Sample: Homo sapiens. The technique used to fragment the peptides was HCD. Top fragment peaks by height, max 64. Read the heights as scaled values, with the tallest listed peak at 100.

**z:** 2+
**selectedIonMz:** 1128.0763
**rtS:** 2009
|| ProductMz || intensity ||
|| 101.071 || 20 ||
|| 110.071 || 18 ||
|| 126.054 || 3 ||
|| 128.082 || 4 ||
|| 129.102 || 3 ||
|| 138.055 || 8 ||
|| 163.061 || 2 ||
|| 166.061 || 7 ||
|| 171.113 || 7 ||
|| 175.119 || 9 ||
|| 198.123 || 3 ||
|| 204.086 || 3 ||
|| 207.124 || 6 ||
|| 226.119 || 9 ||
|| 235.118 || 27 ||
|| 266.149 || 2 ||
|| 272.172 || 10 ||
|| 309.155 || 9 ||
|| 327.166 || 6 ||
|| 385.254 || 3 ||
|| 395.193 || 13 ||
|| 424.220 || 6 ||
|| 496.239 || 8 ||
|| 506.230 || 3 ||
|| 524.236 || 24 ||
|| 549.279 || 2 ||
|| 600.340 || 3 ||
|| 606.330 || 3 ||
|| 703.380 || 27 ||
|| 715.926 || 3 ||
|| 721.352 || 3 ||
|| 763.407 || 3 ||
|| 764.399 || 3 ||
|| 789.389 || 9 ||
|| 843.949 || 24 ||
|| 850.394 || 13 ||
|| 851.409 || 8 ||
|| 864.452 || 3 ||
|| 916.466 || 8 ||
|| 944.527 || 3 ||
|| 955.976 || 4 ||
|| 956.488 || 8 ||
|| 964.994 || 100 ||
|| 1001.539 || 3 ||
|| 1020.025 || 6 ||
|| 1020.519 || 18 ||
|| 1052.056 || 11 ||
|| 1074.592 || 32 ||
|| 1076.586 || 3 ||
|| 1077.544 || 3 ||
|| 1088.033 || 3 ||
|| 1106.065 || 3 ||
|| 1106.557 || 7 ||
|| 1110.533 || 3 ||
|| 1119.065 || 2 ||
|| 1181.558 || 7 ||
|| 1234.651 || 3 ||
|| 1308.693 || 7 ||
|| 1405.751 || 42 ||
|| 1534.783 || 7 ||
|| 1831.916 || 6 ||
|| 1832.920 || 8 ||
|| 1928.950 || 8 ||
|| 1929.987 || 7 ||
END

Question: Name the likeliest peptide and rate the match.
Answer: TPQPPAEEPPHPLTYSQLPR
Probability: 0.99

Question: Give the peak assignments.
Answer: 175.12 is y1, 272.17 is y2, 385.25 is y3, 600.34 is y5, 763.41 is y6, 864.45 is y7, 1074.59 is y9, 606.33 is y10^2, 1308.69 is y11, 1405.75 is y12, 703.38 is y12^2, 1534.78 is y13, 1831.92 is y16, 916.47 is y16^2, 1928.95 is y17, 964.99 is y17^2, 1077.54 is y19^2, 327.17 is b3, 424.22 is b4, 721.35 is b7, 850.39 is b8, 1181.56 is b11, 955.98 is y17-H2O^2, 956.49 is y17-NH3^2, 1020.03 is y18-H2O^2, 1020.52 is y18-NH3^2, 309.16 is b3-H2O, 171.11 is a2, 1119.07 is prec-H2O^2, 198.12 is int. PQ-CO, 207.12 is int. PH-CO, 226.12 is int. PQ, 235.12 is int. PH, 266.15 is int. PPA, 395.19 is int. PPAE, 524.24 is int. PPAEE, 101.07 is immonium Q, 110.07 is immonium H, 1832.92 is y16 13C